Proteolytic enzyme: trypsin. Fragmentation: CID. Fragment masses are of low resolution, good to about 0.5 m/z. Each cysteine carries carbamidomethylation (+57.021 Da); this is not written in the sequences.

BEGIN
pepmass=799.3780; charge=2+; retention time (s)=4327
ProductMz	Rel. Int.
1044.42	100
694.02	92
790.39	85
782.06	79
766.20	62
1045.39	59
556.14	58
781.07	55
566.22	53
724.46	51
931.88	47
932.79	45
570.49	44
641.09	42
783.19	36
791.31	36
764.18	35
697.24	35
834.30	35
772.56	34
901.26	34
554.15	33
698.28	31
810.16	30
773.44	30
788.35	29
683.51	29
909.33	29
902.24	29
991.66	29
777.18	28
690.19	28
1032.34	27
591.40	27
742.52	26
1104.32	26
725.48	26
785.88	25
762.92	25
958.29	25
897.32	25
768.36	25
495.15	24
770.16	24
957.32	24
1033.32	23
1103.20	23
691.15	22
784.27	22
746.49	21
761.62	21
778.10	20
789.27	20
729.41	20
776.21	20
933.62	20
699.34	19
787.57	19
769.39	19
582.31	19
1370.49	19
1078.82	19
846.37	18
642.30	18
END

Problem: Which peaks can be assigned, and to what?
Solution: [(495.15, "y4"), (554.15, "b5"), (566.22, "y5"), (591.40, "y10(2+)"), (641.09, "b6"), (697.24, "y6"), (770.16, "b7-H2O"), (788.35, "b7"), (790.39, "p-H2O(2+)"), (810.16, "y7"), (901.26, "b8"), (957.32, "y8"), (1032.34, "b9"), (1044.42, "y9"), (1045.39, "y9 isotope")]

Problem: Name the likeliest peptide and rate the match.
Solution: [Gln->pyro-Glu]-QGFTHSFLMAFNSK
Match confidence: 99%

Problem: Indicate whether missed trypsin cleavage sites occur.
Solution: The peptide contains none.

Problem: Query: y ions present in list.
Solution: y4, y5, y6, y7, y8, y9 and y10.